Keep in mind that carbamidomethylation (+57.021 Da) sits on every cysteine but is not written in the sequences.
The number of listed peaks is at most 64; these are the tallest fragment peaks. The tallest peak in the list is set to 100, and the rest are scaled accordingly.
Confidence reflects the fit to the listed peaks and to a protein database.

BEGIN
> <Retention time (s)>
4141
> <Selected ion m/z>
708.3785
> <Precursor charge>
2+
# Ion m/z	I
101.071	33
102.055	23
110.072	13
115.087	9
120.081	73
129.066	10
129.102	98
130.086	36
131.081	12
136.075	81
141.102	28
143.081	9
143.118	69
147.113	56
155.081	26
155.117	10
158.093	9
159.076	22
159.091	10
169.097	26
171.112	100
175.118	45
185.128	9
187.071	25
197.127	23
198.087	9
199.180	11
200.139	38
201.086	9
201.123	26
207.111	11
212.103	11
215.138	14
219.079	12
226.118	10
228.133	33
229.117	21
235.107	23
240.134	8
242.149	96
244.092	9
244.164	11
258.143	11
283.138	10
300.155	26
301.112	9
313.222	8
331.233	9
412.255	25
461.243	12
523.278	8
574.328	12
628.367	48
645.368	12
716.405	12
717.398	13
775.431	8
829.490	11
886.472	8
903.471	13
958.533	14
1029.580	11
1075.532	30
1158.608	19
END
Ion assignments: 101.071 imm. Q | 102.055 imm. E | 131.081 a2 | 158.093 y1-NH3 | 159.076 b2 | 175.118 y1 | 240.134 b3-H2O | 258.143 b3 | 461.243 y4 | 574.328 y5 | 645.368 y6 | 716.405 y7 | 829.490 y8 | 958.533 y9 | 1029.580 y10 | 1158.608 y11
Candidate: SAVEAELAAIQASR
Estimated probability: 0.90
Next best: none close
Chemical formula: C59H102N18O22
Error: +0.6 ppm
Share of listed intensity explained: 17%
Bonds covered: 10 of 13
Protein: Uncharacterized protein (PANT1444_LOCUS19969, A0A7S0I339)
Protein positions: 113-126
Species: Phaeocystis antarctica
Measured neutral mass: 1414.742 Da

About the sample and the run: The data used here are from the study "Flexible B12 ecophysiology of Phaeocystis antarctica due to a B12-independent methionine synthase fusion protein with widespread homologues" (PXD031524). Species: Phaeocystis antarctica. The study examines how the Antarctic haptophyte Phaeocystis antarctica responds to a matrix of iron and vitamin B12 conditions, testing whether it requires B12. Cultures were analysed by label-free shotgun proteomics with proteogenomics, which detected a B12-independent methionine synthase fusion protein (MetE-fusion). The digesting enzyme was trypsin. Which instrument? Q Exactive.